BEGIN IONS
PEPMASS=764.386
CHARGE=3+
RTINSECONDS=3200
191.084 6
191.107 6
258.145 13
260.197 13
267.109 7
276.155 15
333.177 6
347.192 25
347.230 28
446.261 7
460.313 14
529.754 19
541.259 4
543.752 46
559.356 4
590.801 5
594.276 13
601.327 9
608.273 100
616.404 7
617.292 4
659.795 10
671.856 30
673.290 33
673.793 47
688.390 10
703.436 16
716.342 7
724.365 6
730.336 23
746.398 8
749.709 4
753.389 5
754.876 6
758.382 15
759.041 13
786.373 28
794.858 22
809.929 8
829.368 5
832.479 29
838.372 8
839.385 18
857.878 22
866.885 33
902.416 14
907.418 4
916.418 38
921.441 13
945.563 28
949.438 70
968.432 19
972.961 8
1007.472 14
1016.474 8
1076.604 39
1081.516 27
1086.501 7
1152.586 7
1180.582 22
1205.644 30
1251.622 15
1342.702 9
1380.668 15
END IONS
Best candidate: TREGNDLYHEMIESGVISLK 0.99
Modified residues: none
Calculated monoisotopic mass: 2290.1263 Da
Bond coverage: 13 of 19
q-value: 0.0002
Protein: ATP synthase subunit beta (PSYICH_LOCUS10510, A0A9P0GE64)
Residues: 230-249
Observed mass: 2290.136 Da
Order not shown by the fragments: T1-D6, L19-K20
Annotated peaks: y2 260.197; int(HE) 267.109; y3 347.230; y4 460.313; b9(2+) 543.752; b10(2+) 608.273; y6 616.404; y12(2+) 671.856; b6 673.290; b11(2+) 673.793; y7 703.436; b12(2+) 730.336; y13(2+) 753.389; p-H2O(3+) 758.382; b7 786.373; b13(2+) 794.858; y14(2+) 809.929; b14-H2O(2+) 829.368; y8 832.479; b14(2+) 838.372; b15-H2O(2+) 857.878; b15(2+) 866.885; b16-H2O(2+) 907.418; b16(2+) 916.418; a8 921.441; y9 945.563; b8 949.438; b17(2+) 972.961; b18-H2O(2+) 1007.472; b18(2+) 1016.474; y10 1076.604; b9 1086.501; y11 1205.644; y12 1342.702

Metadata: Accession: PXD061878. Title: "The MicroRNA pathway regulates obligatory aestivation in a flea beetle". The origin of the sample is Psylliodes chrysocephalus. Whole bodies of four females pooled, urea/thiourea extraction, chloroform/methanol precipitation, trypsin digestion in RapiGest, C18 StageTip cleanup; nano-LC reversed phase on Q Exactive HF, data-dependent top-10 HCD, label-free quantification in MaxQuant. Digestion was done with trypsin. Fragmented using HCD.